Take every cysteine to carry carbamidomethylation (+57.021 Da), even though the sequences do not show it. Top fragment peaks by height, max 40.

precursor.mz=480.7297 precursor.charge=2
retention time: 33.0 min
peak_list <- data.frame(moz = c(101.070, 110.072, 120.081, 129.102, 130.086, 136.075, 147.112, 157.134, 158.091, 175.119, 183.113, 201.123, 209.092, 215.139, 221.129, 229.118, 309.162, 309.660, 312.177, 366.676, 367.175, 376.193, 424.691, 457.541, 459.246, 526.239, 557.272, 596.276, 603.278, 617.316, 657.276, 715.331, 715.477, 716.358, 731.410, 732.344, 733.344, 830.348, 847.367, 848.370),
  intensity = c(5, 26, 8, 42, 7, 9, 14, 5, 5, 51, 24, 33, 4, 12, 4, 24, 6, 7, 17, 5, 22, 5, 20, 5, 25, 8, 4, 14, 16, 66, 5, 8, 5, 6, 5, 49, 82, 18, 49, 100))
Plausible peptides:
- LDDGTFHR - 0.99
Modified residues: none
Calculated mass: 959.4461 Da
Intensity explained: 46%
Backbone bonds with an ion: 6 of 7
Residues the ladder does not order: G4-T5
Peak assignments: 175.119 y1, 312.177 y2, 459.246 y3, 617.316 y5, 309.162 y5++, 732.344 y6, 366.676 y6++, 847.367 y7, 229.118 b2, 158.091 y1-NH3, 830.348 y7-NH3, 201.123 a2, 110.072 H immonium, 120.081 F immonium

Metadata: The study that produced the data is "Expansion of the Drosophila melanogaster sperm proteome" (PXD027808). Species sampled: Drosophila melanogaster. Sample details: strain: w1118; material: sperm from seminal vesicles; time: 7 days old; medium: cornmeal medium. Proteins were cut into peptides with trypsin. The experiment used Q Exactive as its mass spectrometer.